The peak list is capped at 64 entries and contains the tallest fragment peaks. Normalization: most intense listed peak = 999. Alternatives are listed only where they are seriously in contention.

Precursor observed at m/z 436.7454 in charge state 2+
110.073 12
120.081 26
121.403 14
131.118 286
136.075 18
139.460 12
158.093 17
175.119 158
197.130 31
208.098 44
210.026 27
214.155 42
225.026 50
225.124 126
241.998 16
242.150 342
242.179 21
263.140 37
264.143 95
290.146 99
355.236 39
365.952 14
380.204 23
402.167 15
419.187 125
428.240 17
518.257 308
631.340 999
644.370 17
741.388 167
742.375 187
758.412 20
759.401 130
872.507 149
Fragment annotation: y1 +R = 175.119 | y2 +D = 290.146 | y3 +E = 419.187 | y4 +V = 518.257 | y5 +L = 631.340 | y6 +Q = 759.401 | y6^2 = 380.204 | b2 +LQ = 242.150 | b3 +L = 355.236 | y1-17 = 158.093 | y6-18 = 741.388 | y6-17 = 742.375 | b2-17 = 225.124 | a2 = 214.155
Sequence: LQLVEDR
Certainty: 0.99
Chemical formula: C37H65N11O13 | Calculated monoisotopic mass: 871.4763 Da | Error: -0.1 ppm | Explained intensity: 75% | Backbone bonds with an ion: 6 of 6 | From protein: Probable ATP-dependent RNA helicase DDX5 (DDX5, P17844) | Location: 472-478 | Taxon: Homo sapiens | Precursor neutral mass: 871.476 Da | Peptide ends: one end was not made by the enzyme | Order not shown by the fragments: none

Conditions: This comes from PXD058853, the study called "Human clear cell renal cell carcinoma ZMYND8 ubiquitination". Taxonomy: Homo sapiens. Sample conditions: strain: HEK293T; material: cell lysate immunoprecipitate; genotype: overexpression of tagged ZMYND8, ubiquitin and SPOP. Enzyme used for proteolysis: trypsin. For these measurements the instrument was LTQ Orbitrap Elite. Where isotope peaks gave a fragment's charge, it was converted to its singly charged m/z.